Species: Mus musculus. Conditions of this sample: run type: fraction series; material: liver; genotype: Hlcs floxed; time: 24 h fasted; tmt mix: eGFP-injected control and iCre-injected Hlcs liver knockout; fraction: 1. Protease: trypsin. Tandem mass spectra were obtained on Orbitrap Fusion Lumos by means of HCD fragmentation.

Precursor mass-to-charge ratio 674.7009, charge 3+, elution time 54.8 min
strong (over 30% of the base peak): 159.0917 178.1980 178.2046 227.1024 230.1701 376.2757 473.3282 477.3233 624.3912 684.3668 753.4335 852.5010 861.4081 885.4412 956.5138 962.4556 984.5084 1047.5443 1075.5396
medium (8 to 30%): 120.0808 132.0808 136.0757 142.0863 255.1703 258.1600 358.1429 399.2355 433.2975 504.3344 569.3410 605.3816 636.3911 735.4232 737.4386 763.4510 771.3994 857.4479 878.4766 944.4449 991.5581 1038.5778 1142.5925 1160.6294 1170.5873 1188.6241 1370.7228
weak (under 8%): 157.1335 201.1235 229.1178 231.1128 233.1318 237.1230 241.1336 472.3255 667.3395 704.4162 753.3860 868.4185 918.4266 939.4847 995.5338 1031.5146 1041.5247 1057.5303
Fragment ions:
m/z 376.28: y_1
m/z 477.32: y_2
m/z 624.39: y_3
m/z 753.43: y_4
m/z 852.50: y_5
m/z 1038.58: y_6
m/z 399.24: b_3
m/z 569.34: b_5
m/z 684.37: b_6
m/z 771.40: b_7
m/z 885.44: b_8
m/z 984.51: b_9
m/z 1170.59: b_10
m/z 735.42: y_4-H2O
m/z 667.34: b_6-NH3
m/z 753.39: b_7-H2O
m/z 868.42: b_8-NH3
m/z 857.45: a_8
m/z 956.51: a_9
m/z 1142.59: a_10
m/z 201.12: int. LD-CO
m/z 229.12: int. LD
m/z 120.08: immonium F
m/z 159.09: immonium W
m/z 230.17: tag ion
Shortlist:
1. RIEGLDSNVWVEFTK[TMT6plex] (confidence 0.99)
Elemental formula: C89[13C]4H145N22[15N]O27; Bonds covered: 11 of 14; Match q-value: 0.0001; Taxon: Mus musculus